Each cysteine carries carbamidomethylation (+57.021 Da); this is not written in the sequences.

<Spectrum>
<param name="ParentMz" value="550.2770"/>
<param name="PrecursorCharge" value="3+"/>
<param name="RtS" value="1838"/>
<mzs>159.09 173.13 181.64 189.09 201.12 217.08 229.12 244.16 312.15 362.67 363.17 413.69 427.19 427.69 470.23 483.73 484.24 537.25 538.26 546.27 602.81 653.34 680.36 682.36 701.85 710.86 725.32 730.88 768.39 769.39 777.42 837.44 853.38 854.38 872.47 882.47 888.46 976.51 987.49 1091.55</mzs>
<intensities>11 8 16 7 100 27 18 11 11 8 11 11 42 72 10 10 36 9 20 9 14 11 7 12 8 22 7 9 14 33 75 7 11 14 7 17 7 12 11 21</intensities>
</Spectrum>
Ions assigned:
244.16  y2 +PK
680.36  y6
777.42  y7 +P
976.51  y9 +AQ
1091.55  y10 +D
546.27  y10^2
602.81  y11^2 +I
653.34  y12^2 +T
710.86  y13^2 +D
229.12  b2 +DI
888.46  y8-NH3
701.85  y13-H2O^2
854.38  b8-H2O
201.12  a2
189.09  DT-CO internal
217.08  DT internal
Peptide: DIDTIDAQPLHEGPK
Chance of being right: 99%
Modifications: none | Elemental formula: C71H113N19O26 | Calculated mass: 1647.8104 Da | Mass error: -0.8 ppm | Bond coverage: 8 of 14 | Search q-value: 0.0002 | Protein: Vacuolar basic amino acid transporter 4 (VBA4, Q04602)

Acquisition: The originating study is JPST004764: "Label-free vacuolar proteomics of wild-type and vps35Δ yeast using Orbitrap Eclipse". The biological material was derived from Saccharomyces cerevisiae. Recorded for this sample: strain: BY4741; material: isolated vacuoles; genotype: wild type; time: stationary phase. Proteolysis: trypsin. MS2 spectra: HCD, acquired on Orbitrap Eclipse.